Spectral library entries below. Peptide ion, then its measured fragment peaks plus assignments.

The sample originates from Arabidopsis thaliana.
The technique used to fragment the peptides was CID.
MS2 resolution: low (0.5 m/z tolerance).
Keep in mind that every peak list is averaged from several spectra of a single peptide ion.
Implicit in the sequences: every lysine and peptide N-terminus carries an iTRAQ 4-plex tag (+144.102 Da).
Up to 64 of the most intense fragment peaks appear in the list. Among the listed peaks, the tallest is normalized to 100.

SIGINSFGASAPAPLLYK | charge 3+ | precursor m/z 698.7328
389.4 6 y(5)²⁺
487.3 19 a(4) or b(9)-H2O²⁺
496.4 29 b(9)²⁺
508.9 5 y(8)²⁺
515.3 8 b(4)
531.0 47 b(10)-H2O²⁺
552.5 8 y(9)²⁺
557.3 4
558.0 5
567.4 9 y(3)
585.4 3
617.3 4
635.4 2
659.6 5 b(13)²⁺
763.4 3
764.8 4
777.6 11 y(5)
778.7 3 y(5) 13C
845.5 1
848.6 2 y(6)
863.5 3 b(7)
892.6 1
910.5 18
920.6 4 b(8)
921.6 1 b(8) 13C
945.6 100 y(7)
946.6 52 y(7) 13C
991.6 4 b(9)
1006.6 3
1016.6 3 y(8)
1025.5 3
1060.6 4 b(10)-H2O
1061.5 3
1078.5 3 b(10)
1103.8 2 y(9)
1122.6 1
1131.7 3 b(11)-H2O
1139.5 8
1140.6 4
1149.6 12 b(11)
1150.5 7 b(11) 13C
1251.8 1
1253.7 3
1254.6 2
Probability: 0.99

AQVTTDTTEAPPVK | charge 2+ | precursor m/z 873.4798
415.3 4 a(3)
583.4 6
585.4 26
609.4 4
637.5 2 y(5)-H2O
655.4 31 y(5)
742.5 4 b(6)-H2O
743.5 2
761.4 10
784.5 12 y(6)
827.5 2
833.6 3 a(7)
841.8 2
844.5 2 b(7)-NH3
855.3 21
856.1 14
864.3 21 prec-H2O²⁺
944.5 8 b(8)-H2O
945.5 3
986.6 23 y(8)
987.5 10 y(8) 13C
1073.5 16 b(9)-H2O
1101.6 13 y(9)
1144.6 7 b(10)-H2O
1162.5 100 b(10)
1163.5 40 b(10) 13C
1202.6 18 y(10)
1259.6 4 b(11)
1267.7 1
1455.8 6 b(13)
1456.7 6 b(13) 13C
Probability: 0.99